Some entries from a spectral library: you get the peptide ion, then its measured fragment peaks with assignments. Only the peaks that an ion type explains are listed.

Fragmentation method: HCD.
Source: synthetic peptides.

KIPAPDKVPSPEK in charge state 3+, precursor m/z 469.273
129.102 <1000> y1-H2O
130.087 <38> y1-NH3
141.102 <185> int. PA-CO
147.113 <73> y1
157.098 <13> int. PS-CO
169.097 <206> int. PA
183.149 <15> int. IP-CO
185.092 <28> int. PS
199.108 <14> int. PE-CO
211.144 <11> int. IP
213.087 <50> int. PD
214.191 <26> a2
224.176 <52> b2-H2O
225.159 <38> b2-NH3
227.103 <51> int. PE
242.186 <102> b2
244.130 <22> int. DK
258.144 <18> y2-H2O
276.156 <23> y2
279.150 <107> y5++
284.124 <11> int. APD
341.182 <169> int. PDK
355.198 <30> y3-H2O
373.208 <349> y3
381.177 <79> int. PAPD
388.882 <15> y11+++
392.732 <18> y7++
393.248 <24> b4-NH3
410.276 <38> b4
411.188 <36> int. PSPE
412.259 <13> int. KVPS
440.251 <129> int. PDKV
442.228 <18> y4-H2O
450.247 <11> y8++
460.240 <95> y4
489.767 <45> y9-H2O++
498.772 <542> y9++
509.272 <95> int. PAPDK
525.284 <13> y10-H2O++
534.290 <133> y10++
539.283 <83> y5-H2O
557.293 <652> y5
573.813 <21> y11-H2O++
582.816 <237> y11++
608.340 <100> int. PAPDKV
622.356 <46> b6
624.339 <17> int. PDKVPS
638.347 <10> y6-H2O
639.361 <31> y12++
656.361 <102> y6
750.452 <56> b7
784.457 <59> y7
899.484 <50> y8
978.523 <14> y9-H2O
996.536 <227> y9
1067.572 <31> y10
Conf.: 0.99

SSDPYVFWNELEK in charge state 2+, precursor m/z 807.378
102.055 <24> imm E
120.081 <67> imm F
129.102 <95> y1-H2O
130.086 <46> y1-NH3
136.076 <148> imm Y
147.076 <60> a2
147.113 <90> y1
157.061 <144> b2-H2O
159.091 <37> imm W
175.071 <54> b2
185.092 <52> int. DP-CO
203.066 <22> int. SD
213.087 <88> int. DP
233.128 <512> int. PY-CO
235.144 <49> int. YV-CO
243.135 <28> int. EL
244.093 <59> int. NE
258.144 <64> y2-H2O
261.123 <581> int. PY
263.138 <26> int. YV
272.088 <208> b3-H2O
276.155 <81> y2
290.099 <113> b3
301.129 <37> int. WN
334.153 <49> int. FW
357.177 <74> int. NEL
360.191 <259> int. PYV
369.139 <22> b4-H2O
376.149 <166> int. DPY
387.151 <85> b4
389.237 <112> y3
430.172 <60> int. WNE
475.219 <72> int. DPYV
486.219 <48> int. NELE
500.275 <31> y4-H2O
507.259 <63> int. PYVF
518.285 <74> y4
522.219 <56> a5
532.204 <42> b5-H2O
543.260 <38> int. WNEL
550.214 <110> b5
577.238 <103> int. FWNE
615.302 <30> y5-NH3
631.275 <57> b6-H2O
632.326 <227> y5
649.279 <128> b6
662.835 <131> y10++
801.376 <34> y6-NH3
818.405 <443> y6
948.453 <44> y7-NH3
965.473 <1000> y7
1047.518 <19> y8-NH3
1064.540 <488> y8
1227.608 <222> y9
1324.659 <214> y10
1439.671 <36> y11
Conf.: 0.99

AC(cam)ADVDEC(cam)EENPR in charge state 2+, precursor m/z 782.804
133.042 <187> imm C(cam)
175.119 <139> y1
204.080 <454> a2
212.103 <298> int. NP
232.075 <1000> b2
255.145 <203> y2-NH3
272.172 <451> y2
303.110 <167> b3
347.101 <302> int. C(cam)AD
386.216 <324> y3
515.260 <217> y4
644.312 <163> y5
804.331 <377> y6
915.365 <187> y7-H2O
933.375 <574> y7
1048.396 <845> y8
1147.484 <592> y9
1262.486 <376> y10
1333.517 <297> y11
Conf.: 0.99